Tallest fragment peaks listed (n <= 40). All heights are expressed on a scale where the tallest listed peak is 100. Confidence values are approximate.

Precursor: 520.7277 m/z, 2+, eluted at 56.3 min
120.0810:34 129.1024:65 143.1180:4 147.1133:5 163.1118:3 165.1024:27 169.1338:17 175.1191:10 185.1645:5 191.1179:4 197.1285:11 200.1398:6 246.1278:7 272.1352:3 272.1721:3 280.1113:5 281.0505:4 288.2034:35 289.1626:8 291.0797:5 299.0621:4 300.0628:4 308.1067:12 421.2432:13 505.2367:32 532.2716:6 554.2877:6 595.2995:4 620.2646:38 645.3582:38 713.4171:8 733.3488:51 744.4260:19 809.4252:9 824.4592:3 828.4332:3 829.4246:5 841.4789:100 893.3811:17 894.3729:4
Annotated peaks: 120.0810 is immonium F; 175.1191 is y1; 272.1352 is y2-17; 280.1113 is a2; 289.1626 is y2; 308.1067 is b2; 505.2367 is y4; 620.2646 is y5; 733.3488 is y6; 893.3811 is y7
Candidates:
  FC[Carbamidomethyl]IDSENR (very strong)
Modified residues: carbamidomethylation on C2
Formula: C42H65N13O16S
Monoisotopic mass: 1039.4393 Da
Explained intensity: 33%
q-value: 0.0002
Protein's organism: Homo sapiens
Order taken from the database: S5-E6
Likely also present: AKPVLEDLR/2 at m/z 520.81, with 200.1398 is b2; 288.2034 is y2; 532.2716 is y4; 645.3582 is y5; 744.4260 is y6; 841.4789 is y7

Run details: The material is from Homo sapiens. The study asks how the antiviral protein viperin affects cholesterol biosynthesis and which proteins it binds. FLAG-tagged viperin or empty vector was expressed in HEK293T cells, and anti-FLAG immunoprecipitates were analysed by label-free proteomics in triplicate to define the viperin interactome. Sample details: strain: HEK293T; material: cells; genotype: 3x-FLAG-viperin overexpression; treatment: anti-FLAG pull-down; extract: anti-FLAG immunoprecipitation. The proteins had been digested by trypsin. Run on Orbitrap Fusion, fragmented with HCD.